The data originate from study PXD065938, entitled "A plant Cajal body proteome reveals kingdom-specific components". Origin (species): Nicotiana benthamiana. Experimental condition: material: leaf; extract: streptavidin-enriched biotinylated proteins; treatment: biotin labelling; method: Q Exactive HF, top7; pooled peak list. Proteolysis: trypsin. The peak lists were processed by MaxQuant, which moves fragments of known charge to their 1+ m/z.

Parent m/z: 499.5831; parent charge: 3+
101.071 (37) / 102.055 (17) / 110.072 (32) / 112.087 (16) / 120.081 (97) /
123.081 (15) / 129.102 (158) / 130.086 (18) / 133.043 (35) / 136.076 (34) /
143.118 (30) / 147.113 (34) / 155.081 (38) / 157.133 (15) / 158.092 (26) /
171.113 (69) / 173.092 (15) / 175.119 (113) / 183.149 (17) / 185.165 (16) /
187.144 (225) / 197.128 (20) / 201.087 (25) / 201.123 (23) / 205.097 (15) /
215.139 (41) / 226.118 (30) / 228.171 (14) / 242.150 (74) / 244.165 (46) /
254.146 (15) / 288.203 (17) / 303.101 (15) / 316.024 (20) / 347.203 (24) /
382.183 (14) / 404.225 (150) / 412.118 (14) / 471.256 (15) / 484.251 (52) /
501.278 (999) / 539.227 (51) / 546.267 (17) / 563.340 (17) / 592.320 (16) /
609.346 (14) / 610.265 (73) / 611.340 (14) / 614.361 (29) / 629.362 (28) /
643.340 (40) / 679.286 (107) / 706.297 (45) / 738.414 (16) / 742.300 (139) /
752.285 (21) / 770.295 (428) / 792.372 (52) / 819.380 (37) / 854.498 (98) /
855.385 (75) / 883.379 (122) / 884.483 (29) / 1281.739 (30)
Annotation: {"175.119": "y(1)", "347.203": "y(3)", "404.225": "y(4)", "501.278": "y(5)", "614.361": "y(6)", "303.101": "b(2)", "539.227": "b(4)", "610.265": "b(5)", "770.295": "b(6)", "883.379": "b(7)", "158.092": "y(1)-NH3", "484.251": "y(5)-NH3", "752.285": "b(6)-H2O", "742.300": "a(6)", "855.385": "a(7)", "155.081": "int. PG", "173.092": "int. AT", "226.118": "int. PGA", "102.055": "immonium E", "110.072": "immonium H", "112.087": "immonium R-NH3", "133.043": "immonium C(cam)"}
Assignment: [+42.0106]-EMVHAC[+57.0215]LLPGATR
ID confidence: fairly high
Mods: acetylation on the N-terminus and carbamidomethylation on C6
Explained intensity: 60%
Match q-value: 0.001
Neutral mass: 1495.727 Da